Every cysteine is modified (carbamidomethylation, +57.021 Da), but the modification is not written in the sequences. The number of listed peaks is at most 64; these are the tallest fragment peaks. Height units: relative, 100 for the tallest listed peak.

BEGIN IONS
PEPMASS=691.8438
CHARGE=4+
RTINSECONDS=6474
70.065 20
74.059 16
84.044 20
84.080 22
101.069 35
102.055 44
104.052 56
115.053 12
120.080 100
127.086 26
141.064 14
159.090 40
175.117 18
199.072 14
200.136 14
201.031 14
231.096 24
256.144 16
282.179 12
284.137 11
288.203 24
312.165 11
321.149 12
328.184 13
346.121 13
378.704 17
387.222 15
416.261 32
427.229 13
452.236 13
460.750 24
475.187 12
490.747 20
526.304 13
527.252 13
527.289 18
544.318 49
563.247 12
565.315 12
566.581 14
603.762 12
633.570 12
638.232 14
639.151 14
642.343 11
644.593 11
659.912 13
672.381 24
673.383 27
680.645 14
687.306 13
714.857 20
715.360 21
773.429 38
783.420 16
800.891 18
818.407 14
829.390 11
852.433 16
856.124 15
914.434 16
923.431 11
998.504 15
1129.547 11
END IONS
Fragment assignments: y1 +R = 175.117 | y2 +L = 288.203 | y3 +Q = 416.261 | y4 +Q = 544.318 | y5 +Q = 672.381 | y6 +T = 773.429 | y6^2 = 387.222 | y7^2 +F = 460.750 | y13^2 = 818.407 | b2 +WP = 284.137 | b4 +PA = 452.236 | b5 +L = 565.315 | b7 +FA = 783.420 | b9 +SQ = 998.504 | b10 +M = 1129.547 | b12^2 +QK[+43.0058] = 714.857 | y4-NH3 = 527.289 | y5-NH3^2 = 328.184 | y6-NH3^2 = 378.704 | b8-H2O = 852.433 | b16-NH3^2 = 914.434 | a2 = 256.144 | int. PAL = 282.179 | int. PPALF = 526.304 | Imm-P = 70.065 | Imm-T = 74.059 | Imm-E-H2O = 84.044 | Imm-Q = 101.069 | Imm-E = 102.055 | Imm-M = 104.052 | Imm-F = 120.080 | Imm-W = 159.090 | b12^2 13C = 715.360
Possible identities:
1. WPPALFASQMQK[+43.0058]ASEEFTQQQLR	high
Intensity explained: 64%
Bonds covered: 14 of 22
Source protein: Poly(3-hydroxyalkanoate) granule-associated 12 kDa protein (gap12, I3R9Z1)
Protein positions: 10-32
Taxon: Haloferax mediterranei
Observed mass: 2763.346 Da

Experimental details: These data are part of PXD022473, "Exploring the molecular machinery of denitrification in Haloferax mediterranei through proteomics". Organism of origin: Haloferax mediterranei ATCC 33500. Recorded for this sample: strain: R-4 (ATCC 33500); material: membrane fraction (detergent micelles); genotype: wild type; treatment: anaerobic with 50 mM nitrate (denitrifying); time: 6 days anaerobic incubation; medium: 20% salt water with 0.5% yeast extract; extract: Triton X-100 solubilised membrane proteins; method: reversed-phase peptide LC, positive ESI QTOF, Auto MS/MS. Protease used: trypsin. Fragmentation: CID.